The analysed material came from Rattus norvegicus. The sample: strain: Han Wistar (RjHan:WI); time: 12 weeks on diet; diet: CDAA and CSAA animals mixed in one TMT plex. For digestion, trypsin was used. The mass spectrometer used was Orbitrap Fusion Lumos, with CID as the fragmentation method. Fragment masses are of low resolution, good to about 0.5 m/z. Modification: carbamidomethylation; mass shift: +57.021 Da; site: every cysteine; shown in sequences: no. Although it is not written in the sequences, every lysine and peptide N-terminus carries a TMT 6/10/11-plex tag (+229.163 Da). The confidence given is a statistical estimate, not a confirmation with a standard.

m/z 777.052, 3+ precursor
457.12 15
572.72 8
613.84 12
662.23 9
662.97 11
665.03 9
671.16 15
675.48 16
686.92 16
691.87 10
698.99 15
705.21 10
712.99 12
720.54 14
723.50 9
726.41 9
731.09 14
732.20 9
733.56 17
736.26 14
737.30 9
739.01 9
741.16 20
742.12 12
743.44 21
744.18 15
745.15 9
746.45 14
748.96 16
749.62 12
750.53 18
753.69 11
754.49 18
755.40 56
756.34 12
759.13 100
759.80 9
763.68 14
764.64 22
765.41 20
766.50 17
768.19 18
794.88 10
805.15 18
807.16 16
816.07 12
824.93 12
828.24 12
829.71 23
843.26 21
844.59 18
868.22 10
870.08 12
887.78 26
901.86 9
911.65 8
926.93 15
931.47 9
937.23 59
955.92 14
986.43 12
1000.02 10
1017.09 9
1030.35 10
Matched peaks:
457.12 y3 +CDY
671.16 y5 +DV
911.65 b7
698.99 b11 2+
937.23 b15 2+
1017.09 b16 2+ +C
Call: ILVEGIGEVQEYVDVCDY [low, 60%] or something unlisted [low, 40%]